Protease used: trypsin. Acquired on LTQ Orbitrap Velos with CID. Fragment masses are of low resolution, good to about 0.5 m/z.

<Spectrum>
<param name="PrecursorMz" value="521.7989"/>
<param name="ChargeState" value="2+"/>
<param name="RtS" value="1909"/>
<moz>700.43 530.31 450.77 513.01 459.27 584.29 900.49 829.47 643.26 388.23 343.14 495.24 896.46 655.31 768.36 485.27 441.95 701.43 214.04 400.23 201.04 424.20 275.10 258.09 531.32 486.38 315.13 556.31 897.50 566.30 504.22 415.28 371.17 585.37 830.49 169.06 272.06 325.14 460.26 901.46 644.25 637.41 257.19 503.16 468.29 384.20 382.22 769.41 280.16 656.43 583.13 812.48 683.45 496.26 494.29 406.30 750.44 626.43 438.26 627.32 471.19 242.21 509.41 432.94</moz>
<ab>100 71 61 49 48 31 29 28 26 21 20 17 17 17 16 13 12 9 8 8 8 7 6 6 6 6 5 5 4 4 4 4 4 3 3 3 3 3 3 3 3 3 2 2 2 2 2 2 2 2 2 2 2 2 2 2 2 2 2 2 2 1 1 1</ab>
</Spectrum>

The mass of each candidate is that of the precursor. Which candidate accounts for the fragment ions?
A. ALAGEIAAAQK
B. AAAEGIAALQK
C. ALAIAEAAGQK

B fits best.

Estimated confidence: firm
Fragment ions: 275.10 is y2; 388.23 is y3; 459.27 is y4; 530.31 is y5; 643.26 is y6; 700.43 is y7; 829.47 is y8; 415.28 is y8^2+; 900.49 is y9; 450.77 is y9^2+; 214.04 is b3; 343.14 is b4; 400.23 is b5; 584.29 is b7; 655.31 is b8; 768.36 is b9; 896.46 is b10; 257.19 is y2-18; 258.09 is y2-17; 371.17 is y3-17; 441.95 is y9-18^2+; 325.14 is b4-18; 495.24 is b6-18; 566.30 is b7-18; 637.41 is b8-18; 315.13 is a4; 485.27 is a6; 556.31 is a7; 513.01 is p-18^2+; 460.26 is y4 isotope; 496.26 is b6-18 isotope; 531.32 is y5 isotope; 585.37 is b7 isotope; 644.25 is y6 isotope; 656.43 is b8 isotope; 701.43 is y7 isotope; 769.41 is b9 isotope; 830.49 is y8 isotope; 897.50 is b10 isotope; 901.46 is y9 isotope